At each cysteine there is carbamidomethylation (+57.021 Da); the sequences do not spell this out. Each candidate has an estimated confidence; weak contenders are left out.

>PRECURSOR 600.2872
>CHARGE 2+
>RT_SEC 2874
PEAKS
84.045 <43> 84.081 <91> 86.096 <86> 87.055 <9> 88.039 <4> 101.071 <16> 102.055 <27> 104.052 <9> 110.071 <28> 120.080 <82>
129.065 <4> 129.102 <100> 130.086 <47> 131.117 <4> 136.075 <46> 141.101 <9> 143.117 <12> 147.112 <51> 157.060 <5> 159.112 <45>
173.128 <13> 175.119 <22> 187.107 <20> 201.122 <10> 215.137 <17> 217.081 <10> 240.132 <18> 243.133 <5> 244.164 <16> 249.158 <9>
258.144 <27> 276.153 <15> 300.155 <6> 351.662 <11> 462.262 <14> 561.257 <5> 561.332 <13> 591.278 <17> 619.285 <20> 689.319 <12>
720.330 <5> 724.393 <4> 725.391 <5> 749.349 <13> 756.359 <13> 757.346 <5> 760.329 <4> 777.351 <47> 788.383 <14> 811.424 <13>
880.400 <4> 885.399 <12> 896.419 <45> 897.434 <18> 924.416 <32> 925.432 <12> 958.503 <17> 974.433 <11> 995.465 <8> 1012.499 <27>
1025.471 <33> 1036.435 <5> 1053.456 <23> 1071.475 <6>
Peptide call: RGEFETGFEK - secure
Elemental formula: C53H78N14O18
Theoretical neutral mass: 1198.5619 Da
Bond coverage: 5 of 9
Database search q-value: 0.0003
Taxon: Mytilus edulis
Neutral mass: 1198.560 Da
Order taken from the database: R1-E5
Peak identities: y1 147.112; y2 276.153; b5 619.285; b6 720.330; b7 777.351; b8 924.416; b9 1053.456; y1-18 129.102; y1-17 130.086; y2-18 258.144; y9-18 1025.471; b6-18^2 351.662; b7-17 760.329; b9-17 1036.435; a8 896.419; prec-18^2 591.278; imm E-18 84.045; imm K-17 84.081; imm E 102.055; imm F 120.080

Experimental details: organism=Mytilus edulis. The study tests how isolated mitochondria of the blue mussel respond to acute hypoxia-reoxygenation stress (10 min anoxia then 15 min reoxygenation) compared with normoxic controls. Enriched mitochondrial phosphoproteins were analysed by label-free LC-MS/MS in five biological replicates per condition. Sample details: material: digestive gland mitochondria; extract: phosphoprotein enrichment; treatment: hypoxia-reoxygenation (10 min anoxia, 15 min reoxygenation). The enzyme used for digestion was trypsin. The data come from Q Exactive.